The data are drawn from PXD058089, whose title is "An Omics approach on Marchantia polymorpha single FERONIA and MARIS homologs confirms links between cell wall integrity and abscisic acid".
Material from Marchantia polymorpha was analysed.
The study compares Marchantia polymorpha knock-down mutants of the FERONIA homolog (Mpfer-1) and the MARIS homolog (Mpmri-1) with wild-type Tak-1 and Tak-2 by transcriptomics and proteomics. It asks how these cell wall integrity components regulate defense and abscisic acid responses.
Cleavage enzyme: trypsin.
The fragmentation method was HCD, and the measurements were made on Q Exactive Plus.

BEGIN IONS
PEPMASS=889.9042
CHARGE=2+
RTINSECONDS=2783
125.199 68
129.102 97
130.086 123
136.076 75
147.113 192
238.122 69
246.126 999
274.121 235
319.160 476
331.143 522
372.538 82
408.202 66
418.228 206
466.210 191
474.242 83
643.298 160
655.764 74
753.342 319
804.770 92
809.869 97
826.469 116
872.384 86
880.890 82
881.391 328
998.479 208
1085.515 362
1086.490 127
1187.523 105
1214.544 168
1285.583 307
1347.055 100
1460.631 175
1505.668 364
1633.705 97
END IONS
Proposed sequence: C[Carbamidomethyl]IGYAESHDQSLVGDK
Confidence: 99%
Formula: C74H115N21O28S
Theoretical neutral mass: 1777.7941 Da
Matched intensity: 80%
Bonds covered: 10 of 15
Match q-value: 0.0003
Precursor neutral mass: 1777.794 Da
Order not shown by the fragments: H8-L12, G14-D15
Fragment matches: 147.113 y1; 319.160 y3; 418.228 y4; 998.479 y9; 1085.515 y10; 1214.544 y11; 1285.583 y12; 643.298 y12(2+); 1505.668 y14; 753.342 y14(2+); 809.869 y15(2+); 274.121 b2; 331.143 b3; 1460.631 b13; 129.102 y1-H2O; 130.086 y1-NH3; 246.126 a2; 880.890 precursor-H2O(2+); 881.391 precursor-NH3(2+); 136.076 imm. Y